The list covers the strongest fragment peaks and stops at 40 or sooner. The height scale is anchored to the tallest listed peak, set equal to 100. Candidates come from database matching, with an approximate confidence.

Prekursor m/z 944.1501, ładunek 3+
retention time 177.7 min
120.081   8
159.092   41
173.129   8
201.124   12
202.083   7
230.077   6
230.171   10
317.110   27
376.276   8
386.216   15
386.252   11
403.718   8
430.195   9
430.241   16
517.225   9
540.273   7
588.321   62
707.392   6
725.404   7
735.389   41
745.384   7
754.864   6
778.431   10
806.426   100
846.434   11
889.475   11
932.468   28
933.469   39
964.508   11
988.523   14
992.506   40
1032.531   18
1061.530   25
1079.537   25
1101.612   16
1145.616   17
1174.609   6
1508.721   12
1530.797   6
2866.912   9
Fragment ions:
  588.32 b4
  735.39 b5 +F
  806.43 b6 +A
  992.51 b7 +W
  1079.54 b8 +S
  1508.72 b12
  430.24 y4-64
  745.38 y7-64
  846.43 y8-64
  933.47 y9-64
  1032.53 y10-64
  1145.62 y11-64
  1061.53 b8-18
  1174.61 b9-18
  707.39 a5
  778.43 a6
  964.51 a7
  173.13 int SL-28
  201.12 int SL
  202.08 int SN
  230.08 int ND
  317.11 int SND
  430.20 int LSND
  120.08 Imm-F
  159.09 Imm-W
  230.17 intact tag
Hits:
* (+229.16)-GVSDFAWSLSNDILVSTSLDATM(+15.99)R	good
Elemental formula: C120[13C]4H197N30[15N]O42S
Explained intensity: 78%
Backbone bonds with an ion: 6 of 23
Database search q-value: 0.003
Organism: Homo sapiens
Precursor neutral mass: 2829.428 Da
Residues the ladder does not order: G1-D4, L9-D12, I13-R24

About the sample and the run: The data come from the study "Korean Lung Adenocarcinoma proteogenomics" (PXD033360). The sample was sourced from Homo sapiens. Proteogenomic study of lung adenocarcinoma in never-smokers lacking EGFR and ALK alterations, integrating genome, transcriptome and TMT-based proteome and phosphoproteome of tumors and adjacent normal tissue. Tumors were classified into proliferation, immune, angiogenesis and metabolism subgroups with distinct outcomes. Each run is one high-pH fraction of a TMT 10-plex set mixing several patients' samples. Sample details: material: lung tissue; clinical group: never-smoker lung adenocarcinoma without EGFR or ALK alteration; extract: tryptic peptides, high-pH reversed-phase fraction, global proteome; fraction: 13. Digested with trypsin. The spectra come from Q Exactive, and fragmentation was by HCD.